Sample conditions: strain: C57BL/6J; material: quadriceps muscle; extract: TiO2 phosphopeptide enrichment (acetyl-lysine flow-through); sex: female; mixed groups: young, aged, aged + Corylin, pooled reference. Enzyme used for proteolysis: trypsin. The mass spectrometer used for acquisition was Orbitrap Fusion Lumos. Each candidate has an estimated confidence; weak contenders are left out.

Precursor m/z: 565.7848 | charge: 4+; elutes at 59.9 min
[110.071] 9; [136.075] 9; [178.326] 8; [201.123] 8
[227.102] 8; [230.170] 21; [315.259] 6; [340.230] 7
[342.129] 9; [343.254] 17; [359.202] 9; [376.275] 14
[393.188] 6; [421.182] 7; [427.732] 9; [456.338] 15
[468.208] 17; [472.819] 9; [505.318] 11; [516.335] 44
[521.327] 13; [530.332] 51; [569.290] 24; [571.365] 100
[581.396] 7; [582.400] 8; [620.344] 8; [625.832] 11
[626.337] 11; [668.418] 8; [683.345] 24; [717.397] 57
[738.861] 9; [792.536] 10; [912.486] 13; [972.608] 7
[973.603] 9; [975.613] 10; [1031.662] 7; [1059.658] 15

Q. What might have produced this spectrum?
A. [TMT6plex]-LLDPEDIS[Phospho]VDHPDEK[TMT6plex]
Confidence: 0.99
Runners-up: none

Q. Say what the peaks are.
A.
- immonium H, 110.071
- int(PE), 227.102
- cleaved tag, 230.170
- a1, 315.259
- int(DPE), 342.129
- b1, 343.254
- y4 2+, 359.202
- y1, 376.275
- y5 2+, 427.732
- b2, 456.338
- y2, 505.318
- y8-H3PO4 2+, 569.290
- b3, 571.365
- y3, 620.344
- y9-H3PO4 2+, 625.832
- y9-H3PO4 2+ 13C, 626.337
- b4, 668.418
- y10-H3PO4 2+, 683.345
- y4, 717.397
- b6, 912.486

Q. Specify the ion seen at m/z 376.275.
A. m/z: 376.275 | Ion: y1 | Description: the last residue (K), charge 1+

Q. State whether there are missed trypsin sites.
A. None.

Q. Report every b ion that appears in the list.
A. b1, b2, b3, b4 and b6.

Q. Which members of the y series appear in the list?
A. y1, y2, y3, y4 and y5.